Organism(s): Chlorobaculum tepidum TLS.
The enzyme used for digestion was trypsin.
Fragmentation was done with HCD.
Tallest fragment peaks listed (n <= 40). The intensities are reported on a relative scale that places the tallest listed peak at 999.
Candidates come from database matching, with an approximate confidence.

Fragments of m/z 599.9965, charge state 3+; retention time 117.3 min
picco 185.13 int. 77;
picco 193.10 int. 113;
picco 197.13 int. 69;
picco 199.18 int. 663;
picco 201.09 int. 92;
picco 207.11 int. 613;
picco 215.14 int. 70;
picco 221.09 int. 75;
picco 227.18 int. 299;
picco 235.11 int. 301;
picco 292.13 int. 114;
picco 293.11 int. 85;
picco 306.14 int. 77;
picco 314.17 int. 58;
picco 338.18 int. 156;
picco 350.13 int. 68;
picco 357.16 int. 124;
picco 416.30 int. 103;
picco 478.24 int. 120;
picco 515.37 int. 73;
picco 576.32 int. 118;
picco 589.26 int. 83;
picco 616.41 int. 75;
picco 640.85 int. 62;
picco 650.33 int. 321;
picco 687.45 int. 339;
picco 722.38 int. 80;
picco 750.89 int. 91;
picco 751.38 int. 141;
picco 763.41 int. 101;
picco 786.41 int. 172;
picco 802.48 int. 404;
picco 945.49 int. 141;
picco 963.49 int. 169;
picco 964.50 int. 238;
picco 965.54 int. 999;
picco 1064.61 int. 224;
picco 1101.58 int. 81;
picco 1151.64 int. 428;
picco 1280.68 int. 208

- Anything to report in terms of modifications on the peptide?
  The answer is no.

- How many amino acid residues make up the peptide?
  Number of residues: 16.

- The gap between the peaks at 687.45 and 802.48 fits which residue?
  Gap of 115.03 observed, consistent with residue mass 115.03 for aspartate (D).

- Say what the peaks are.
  {"416.30": "y3", "515.37": "y4", "616.41": "y5", "687.45": "y6", "802.48": "y7", "965.54": "y8", "1064.61": "y9", "1151.64": "y10", "576.32": "y10(2+)", "1280.68": "y11", "640.85": "y11(2+)", "722.38": "y12(2+)", "750.89": "y13(2+)", "786.41": "y14(2+)", "227.18": "b2", "199.18": "a2", "185.13": "int LA", "193.10": "int GY-CO", "221.09": "int GY", "292.13": "int AGY", "293.11": "int YE", "350.13": "int GYE"}

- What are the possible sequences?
    ILAGYESVYDATVIKR | near certain

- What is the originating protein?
  Glutamyl-tRNA(Gln) amidotransferase subunit A (gatA, Q8KFQ4), residues 92 to 107.

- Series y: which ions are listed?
  y3, y4, y5, y6, y7, y8, y9, y10, y11, y12, y13 and y14.